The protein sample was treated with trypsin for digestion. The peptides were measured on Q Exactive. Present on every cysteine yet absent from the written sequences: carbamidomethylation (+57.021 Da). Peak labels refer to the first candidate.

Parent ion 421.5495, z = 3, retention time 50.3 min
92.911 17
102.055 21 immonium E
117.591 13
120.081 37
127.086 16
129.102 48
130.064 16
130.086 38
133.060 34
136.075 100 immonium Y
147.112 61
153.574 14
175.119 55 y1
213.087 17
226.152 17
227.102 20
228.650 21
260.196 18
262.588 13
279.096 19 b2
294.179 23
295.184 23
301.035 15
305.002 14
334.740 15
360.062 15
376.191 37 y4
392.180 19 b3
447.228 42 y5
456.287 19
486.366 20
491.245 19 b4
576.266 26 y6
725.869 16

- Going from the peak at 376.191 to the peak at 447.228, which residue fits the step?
  The step is 71.037; alanine (A) has residue mass 71.037 and matches it.

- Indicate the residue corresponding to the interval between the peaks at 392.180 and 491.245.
  The residue mass of valine (V) is 99.068, which matches the gap of 99.065.

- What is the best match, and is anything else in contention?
  YDLVVPEAGGSR [99%]

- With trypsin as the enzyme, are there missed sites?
  No missed cleavages.

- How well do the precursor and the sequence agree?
  m/z calculated: 421.5507. Resulting error: -2.8 ppm.

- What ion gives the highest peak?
  mz=136.075; ion=immonium Y; description=the immonium ion of tyrosine